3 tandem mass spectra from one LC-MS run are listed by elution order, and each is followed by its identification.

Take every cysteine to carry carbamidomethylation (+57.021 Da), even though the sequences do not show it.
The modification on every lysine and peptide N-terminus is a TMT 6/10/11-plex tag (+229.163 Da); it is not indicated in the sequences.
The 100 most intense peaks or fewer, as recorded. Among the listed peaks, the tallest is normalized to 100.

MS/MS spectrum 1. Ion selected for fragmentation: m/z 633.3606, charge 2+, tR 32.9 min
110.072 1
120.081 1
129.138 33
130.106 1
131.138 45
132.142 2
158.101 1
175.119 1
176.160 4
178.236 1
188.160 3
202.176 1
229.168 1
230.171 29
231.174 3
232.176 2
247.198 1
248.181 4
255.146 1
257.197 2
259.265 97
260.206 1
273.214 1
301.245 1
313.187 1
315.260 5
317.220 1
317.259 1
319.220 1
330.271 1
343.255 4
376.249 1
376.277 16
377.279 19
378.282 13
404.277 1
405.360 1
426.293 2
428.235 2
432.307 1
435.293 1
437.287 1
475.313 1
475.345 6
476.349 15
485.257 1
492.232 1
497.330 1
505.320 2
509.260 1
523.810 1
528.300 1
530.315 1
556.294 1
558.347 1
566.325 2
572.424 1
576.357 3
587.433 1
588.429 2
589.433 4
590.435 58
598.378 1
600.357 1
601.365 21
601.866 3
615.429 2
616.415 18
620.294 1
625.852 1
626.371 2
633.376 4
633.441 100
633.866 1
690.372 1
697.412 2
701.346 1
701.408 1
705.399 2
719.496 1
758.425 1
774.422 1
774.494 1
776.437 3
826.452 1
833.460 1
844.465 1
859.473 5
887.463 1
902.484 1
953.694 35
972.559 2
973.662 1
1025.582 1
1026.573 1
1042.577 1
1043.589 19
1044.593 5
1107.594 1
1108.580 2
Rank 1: LM[Oxidation]AEAEK
Estimated probability: 0.90
Explained intensity: 29%
Cleavages seen: 6 of 6
Source protein: Spore coat protein I (cotI, O34656)
Precursor neutral mass: 1264.707 Da
Order taken from the database: none
Interpreted peaks:
129.138,reporter ion
131.138,reporter ion
132.142,reporter ion 13C
230.171,intact tag
231.174,intact tag 13C
315.260,a1+
343.255,b1+
376.277,y1+
426.293,b2-CH4SO+
497.330,b3-CH4SO+
505.320,y2+
558.347,y3-H2O+
576.357,y3+
601.365,prec-CH4SO++
601.866,prec-CH4SO++ 13C
626.371,b4-CH4SO+
690.372,b4+
697.412,b5-CH4SO+
705.399,y4+
758.425,y5-H2O+
776.437,y5+
826.452,b6-CH4SO+
859.473,y6-CH4SO+

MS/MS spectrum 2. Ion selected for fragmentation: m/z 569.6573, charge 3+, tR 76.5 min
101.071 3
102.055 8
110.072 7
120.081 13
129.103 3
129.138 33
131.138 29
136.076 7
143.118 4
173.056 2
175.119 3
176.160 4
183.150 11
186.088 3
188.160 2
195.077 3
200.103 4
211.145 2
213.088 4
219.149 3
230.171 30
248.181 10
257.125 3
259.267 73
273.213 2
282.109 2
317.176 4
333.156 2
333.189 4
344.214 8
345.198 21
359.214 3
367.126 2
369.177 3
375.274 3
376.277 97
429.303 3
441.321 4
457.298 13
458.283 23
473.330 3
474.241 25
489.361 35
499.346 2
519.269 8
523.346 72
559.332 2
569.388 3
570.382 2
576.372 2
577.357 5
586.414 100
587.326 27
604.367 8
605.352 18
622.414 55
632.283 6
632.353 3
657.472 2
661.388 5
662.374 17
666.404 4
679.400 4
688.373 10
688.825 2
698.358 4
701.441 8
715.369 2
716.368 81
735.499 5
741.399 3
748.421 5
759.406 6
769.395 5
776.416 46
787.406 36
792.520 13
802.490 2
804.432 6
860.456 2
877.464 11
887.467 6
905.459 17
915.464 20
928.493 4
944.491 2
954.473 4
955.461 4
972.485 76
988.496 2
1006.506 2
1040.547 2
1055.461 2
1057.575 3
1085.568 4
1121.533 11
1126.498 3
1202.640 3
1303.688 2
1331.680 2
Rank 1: EDLEAQGIVFK
Estimated probability: 0.90
Explained intensity: 53%
Cleavages seen: 10 of 10
Source protein: Iron-sulfur cluster assembly protein SufB (sufB, O32162)
Precursor neutral mass: 1705.950 Da
Order taken from the database: none
Interpreted peaks:
101.071,immonium Q
102.055,immonium E
120.081,immonium F
129.138,reporter ion
131.138,reporter ion
186.088,QG internal
200.103,AQ internal
230.171,intact tag
257.125,AQG internal
359.214,b1+
376.277,y1+
474.241,b2+
523.346,y2+
559.332,a3+
587.326,b3+
622.414,y3+
688.373,a4+
698.358,b4-H2O+
716.368,b4+
735.499,y4+
759.406,a5+
769.395,b5-H2O+
787.406,b5+
792.520,y5+
887.467,a6+
915.464,b6+
944.491,a7+
954.473,b7-H2O+
955.461,b7-NH3+
972.485,b7+
1057.575,a8+
1085.568,b8+

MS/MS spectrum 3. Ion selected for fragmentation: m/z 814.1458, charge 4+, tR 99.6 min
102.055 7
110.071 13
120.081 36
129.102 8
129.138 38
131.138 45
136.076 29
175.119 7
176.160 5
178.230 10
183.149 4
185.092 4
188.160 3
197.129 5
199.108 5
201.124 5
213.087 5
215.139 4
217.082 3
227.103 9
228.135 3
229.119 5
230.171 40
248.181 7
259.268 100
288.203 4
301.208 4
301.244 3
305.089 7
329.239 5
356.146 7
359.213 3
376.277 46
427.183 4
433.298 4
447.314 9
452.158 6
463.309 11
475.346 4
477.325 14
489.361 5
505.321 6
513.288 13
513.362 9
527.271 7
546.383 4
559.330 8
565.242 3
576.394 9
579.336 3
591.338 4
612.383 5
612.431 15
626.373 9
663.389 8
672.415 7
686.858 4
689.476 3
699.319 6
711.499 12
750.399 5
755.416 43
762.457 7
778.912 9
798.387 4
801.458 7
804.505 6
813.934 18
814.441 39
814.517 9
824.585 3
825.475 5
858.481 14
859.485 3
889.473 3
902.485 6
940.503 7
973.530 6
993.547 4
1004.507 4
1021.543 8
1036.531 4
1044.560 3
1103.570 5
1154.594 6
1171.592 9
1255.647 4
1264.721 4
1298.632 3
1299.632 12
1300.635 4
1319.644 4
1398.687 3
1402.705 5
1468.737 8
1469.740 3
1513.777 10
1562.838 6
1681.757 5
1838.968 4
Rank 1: APDIEFAATTDPEEAFTDVDFVM[Oxidation]AHIR
Estimated probability: 0.99
Explained intensity: 32%
Cleavages seen: 13 of 26
Source protein: Maltose-6'-phosphate glucosidase (glvA, P54716)
Precursor neutral mass: 3252.554 Da
Order taken from the database: P2-D3, T9-F16, T17-D18, F21-H25
Interpreted peaks:
102.055,immonium E
110.071,immonium H
120.081,immonium F
129.138,reporter ion
131.138,reporter ion
175.119,y1+
230.171,intact tag
288.203,y2+
301.208,b1+
513.288,b3+
579.336,y5-CH4SO+
626.373,b4+
755.416,b5+
825.475,y7-CH4SO+
889.473,y7+
902.485,b6+
940.503,y8-CH4SO+
973.530,b7+
1004.507,y8+
1044.560,b8+
1103.570,y9+
1154.594,y10-CH4SO+
1255.647,y11-CH4SO+
1319.644,y11+

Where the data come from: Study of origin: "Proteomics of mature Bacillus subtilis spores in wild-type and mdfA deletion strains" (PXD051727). Species: Bacillus subtilis PY79. Sample details: strain: PY79; material: mature spores; extract: high pH reversed-phase peptide fraction; fraction: 3. Proteins were cut into peptides with trypsin. Spectra were acquired on Orbitrap Fusion.